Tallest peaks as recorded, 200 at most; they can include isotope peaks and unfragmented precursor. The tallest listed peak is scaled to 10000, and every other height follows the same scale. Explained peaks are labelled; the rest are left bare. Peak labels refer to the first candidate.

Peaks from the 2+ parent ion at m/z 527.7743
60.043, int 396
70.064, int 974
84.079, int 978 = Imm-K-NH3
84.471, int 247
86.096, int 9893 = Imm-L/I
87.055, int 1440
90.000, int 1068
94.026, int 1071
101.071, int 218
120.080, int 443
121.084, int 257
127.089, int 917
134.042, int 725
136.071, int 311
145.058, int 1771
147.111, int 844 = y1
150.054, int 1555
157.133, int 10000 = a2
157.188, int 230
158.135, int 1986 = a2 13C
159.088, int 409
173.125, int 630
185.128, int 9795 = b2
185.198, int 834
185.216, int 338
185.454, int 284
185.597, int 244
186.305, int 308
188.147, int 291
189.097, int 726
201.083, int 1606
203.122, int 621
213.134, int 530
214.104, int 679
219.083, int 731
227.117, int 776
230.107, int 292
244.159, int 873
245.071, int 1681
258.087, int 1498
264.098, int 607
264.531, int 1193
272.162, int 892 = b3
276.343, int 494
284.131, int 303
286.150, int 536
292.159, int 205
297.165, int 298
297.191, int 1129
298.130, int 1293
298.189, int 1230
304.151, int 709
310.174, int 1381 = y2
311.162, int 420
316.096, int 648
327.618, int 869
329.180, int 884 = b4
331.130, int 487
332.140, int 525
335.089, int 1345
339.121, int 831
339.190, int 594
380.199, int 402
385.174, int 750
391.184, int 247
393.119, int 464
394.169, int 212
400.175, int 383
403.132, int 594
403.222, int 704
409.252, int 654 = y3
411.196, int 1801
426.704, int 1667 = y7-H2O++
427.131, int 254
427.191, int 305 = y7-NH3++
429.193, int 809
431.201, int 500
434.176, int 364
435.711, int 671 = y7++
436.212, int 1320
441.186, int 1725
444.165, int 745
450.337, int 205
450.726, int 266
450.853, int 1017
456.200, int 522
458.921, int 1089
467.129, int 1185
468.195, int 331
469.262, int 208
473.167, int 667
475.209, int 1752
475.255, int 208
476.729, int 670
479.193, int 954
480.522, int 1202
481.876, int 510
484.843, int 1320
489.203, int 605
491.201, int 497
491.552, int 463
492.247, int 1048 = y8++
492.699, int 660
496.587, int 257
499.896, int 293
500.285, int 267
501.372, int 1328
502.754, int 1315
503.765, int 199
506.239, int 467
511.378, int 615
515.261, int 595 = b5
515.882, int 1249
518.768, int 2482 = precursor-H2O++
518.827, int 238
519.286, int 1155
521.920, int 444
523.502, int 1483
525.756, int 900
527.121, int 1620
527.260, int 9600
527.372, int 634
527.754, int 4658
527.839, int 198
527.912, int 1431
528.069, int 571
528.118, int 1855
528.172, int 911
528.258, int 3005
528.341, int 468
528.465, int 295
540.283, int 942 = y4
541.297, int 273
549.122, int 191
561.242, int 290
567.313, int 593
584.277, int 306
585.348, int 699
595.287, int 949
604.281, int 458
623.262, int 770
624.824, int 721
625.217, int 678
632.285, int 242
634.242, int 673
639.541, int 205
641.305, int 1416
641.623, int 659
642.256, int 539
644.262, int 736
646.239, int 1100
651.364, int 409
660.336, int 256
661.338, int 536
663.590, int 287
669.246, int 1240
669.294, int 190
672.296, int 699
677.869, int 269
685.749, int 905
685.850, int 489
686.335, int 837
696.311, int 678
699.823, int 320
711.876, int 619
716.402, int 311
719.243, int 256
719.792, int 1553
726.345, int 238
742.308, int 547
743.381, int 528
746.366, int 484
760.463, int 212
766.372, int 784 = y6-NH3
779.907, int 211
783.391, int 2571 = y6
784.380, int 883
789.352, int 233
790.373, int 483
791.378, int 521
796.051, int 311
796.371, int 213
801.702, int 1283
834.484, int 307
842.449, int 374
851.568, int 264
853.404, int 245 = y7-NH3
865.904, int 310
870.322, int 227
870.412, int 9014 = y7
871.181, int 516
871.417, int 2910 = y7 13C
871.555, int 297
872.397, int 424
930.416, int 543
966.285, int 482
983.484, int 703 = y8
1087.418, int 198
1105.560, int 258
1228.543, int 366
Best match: ALSGWMVYK
Match probability: 0.99
Mods: none; Intensity explained: 32%; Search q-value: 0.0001; From protein: Glutamate dehydrogenase (gdhA1, I3R4R5); Organism: Haloferax mediterranei; Measured neutral mass: 1053.534 Da

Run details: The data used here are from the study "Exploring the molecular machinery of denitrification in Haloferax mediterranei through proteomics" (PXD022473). The material is from Haloferax mediterranei ATCC 33500. The digestion used trypsin. Fragmented using CID.